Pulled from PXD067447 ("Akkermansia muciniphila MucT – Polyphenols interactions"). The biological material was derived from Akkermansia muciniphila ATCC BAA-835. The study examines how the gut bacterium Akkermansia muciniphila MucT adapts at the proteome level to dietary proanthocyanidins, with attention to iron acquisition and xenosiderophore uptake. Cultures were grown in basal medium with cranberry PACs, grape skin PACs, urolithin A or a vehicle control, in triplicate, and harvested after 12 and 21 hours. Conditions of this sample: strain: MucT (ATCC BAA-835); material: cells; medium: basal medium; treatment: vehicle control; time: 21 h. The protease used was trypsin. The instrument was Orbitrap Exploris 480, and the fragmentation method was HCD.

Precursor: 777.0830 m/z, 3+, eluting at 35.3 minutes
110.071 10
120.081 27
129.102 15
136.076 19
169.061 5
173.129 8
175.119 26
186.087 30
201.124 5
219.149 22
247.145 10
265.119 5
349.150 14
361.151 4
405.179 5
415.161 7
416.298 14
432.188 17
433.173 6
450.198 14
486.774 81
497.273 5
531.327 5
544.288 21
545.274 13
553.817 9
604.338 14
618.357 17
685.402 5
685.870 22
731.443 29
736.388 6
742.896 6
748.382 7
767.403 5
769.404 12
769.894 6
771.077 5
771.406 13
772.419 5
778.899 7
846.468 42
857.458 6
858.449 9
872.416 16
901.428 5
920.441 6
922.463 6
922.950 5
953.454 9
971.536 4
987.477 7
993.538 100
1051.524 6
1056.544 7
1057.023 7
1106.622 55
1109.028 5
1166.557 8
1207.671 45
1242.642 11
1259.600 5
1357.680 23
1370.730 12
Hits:
1) SLMQRLELVGDDMRQAPITR	90%
Molecular formula: C97H169N31O31S2; Bond coverage: 9 of 19; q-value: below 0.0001; From protein: Anthranilate synthase (Amuc_1531, B2ULG5); Taxon: Akkermansia muciniphila; Neutral mass: 2328.227 Da; Residues the ladder does not order: S1-L2, M3-R5, L6-E7, V9-D11, M13-R14, Q15-A16, P17-T19
Fragment ions: 486.77 is y8 2+ | 175.12 is y1 | 1357.68 is b12 | 544.29 is y9 2+ | 771.41 is p-NH3 3+ | 1242.64 is b11 | 858.45 is b7 | 173.13 is a2 | 1056.54 is y18-NH3 2+ | 857.46 is y15 2+ | 922.46 is b16 2+ | 736.39 is y13 2+ | 771.08 is p-H2O 3+ | 685.40 is y6 | 201.12 is b2 | 971.54 is b8